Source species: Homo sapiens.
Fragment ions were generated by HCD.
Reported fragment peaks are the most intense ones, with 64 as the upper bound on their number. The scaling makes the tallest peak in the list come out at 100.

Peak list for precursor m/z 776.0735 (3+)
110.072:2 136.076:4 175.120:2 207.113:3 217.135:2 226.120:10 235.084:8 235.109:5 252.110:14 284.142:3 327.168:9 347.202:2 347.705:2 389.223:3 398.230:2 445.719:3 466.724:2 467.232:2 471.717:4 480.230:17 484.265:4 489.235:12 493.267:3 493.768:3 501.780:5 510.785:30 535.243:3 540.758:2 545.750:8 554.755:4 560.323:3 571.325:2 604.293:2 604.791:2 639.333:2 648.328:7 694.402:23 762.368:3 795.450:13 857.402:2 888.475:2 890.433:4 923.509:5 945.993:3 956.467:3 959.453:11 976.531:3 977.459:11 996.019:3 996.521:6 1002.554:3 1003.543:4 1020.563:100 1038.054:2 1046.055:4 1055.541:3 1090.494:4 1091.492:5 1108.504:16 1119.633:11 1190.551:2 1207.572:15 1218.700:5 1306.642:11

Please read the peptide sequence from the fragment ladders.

Precursor (3+) at m/z 776.0735: neutral mass 2325.199 Da.

Beginning at water plus a proton (19.018), read the y ions from the C-terminus:
y1 175.120: +156.102 = R
y3 347.202: +172.082 = a gap, perhaps A + T
y4 484.265: +137.063 = H
y6 694.402: +210.137 = a gap, perhaps L/I + P
y7 795.450: +101.048 = T
y8 923.509: +128.059 = Q
y9 1020.563: +97.054 = P
y10 1119.633: +99.070 = V
y11 1218.700: +99.067 = V
Step from the final y ion to the whole peptide (MH+): 1107.51 = an unread stretch

Start at 1.007 (a proton) and follow the b series from the N-terminus:
b2 252.110: +251.103 = a gap, perhaps H + N
b4 535.243: +283.133 = a gap, perhaps P + W
b5 648.328: +113.085 = L/I
b6 762.368: +114.040 = N
b7 890.433: +128.065 = Q
b8 977.459: +87.026 = S
b9 1108.504: +131.045 = M
b10 1207.572: +99.068 = V
b11 1306.642: +99.070 = V

Putting the steps together: <gap 251.103><gap 283.133>LNQSMVVPQT<gap 210.137>H<gap 172.082>R. This is not a full sequence. I and L are not distinguished.

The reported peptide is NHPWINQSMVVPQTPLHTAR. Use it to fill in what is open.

251.103: NH, 251.102 by calculation
283.133: PW, 283.132 by calculation
210.137: PL, 210.137 by calculation
172.082: TA, 172.085 by calculation
Total: 2325.180 Da calculated, 2325.199 Da from the precursor.

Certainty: very high
Assignments:
1020.563: y9
510.785: y9++
694.402: y6
480.230: b8-H2O++
1108.504: b9
1207.572: b10
252.110: b2
795.450: y7
489.235: b8++
977.459: b8
1119.633: y10
1306.642: b11
959.453: b8-H2O
226.120: PQ internal
327.168: PQT internal
235.084: b2-NH3
545.750: b9-H2O++
648.328: b5
923.509: y8
501.780: y9-H2O++
1218.700: y11
1091.492: b9-H2O isotope
890.433: b7
1003.543: y9-NH3
1090.494: b9-H2O
554.755: b9++
484.265: y4
445.719: b7++
762.368: b6
560.323: y10++
535.243: b4
284.142: PW internal
1002.554: y9-H2O
389.223: y7-H2O++
1038.054: y18++
604.791: b10++ isotope
604.293: b10++
347.705: y6++
1190.551: b10-NH3
347.202: y3
110.072: Imm-H
398.230: y7++
175.120: y1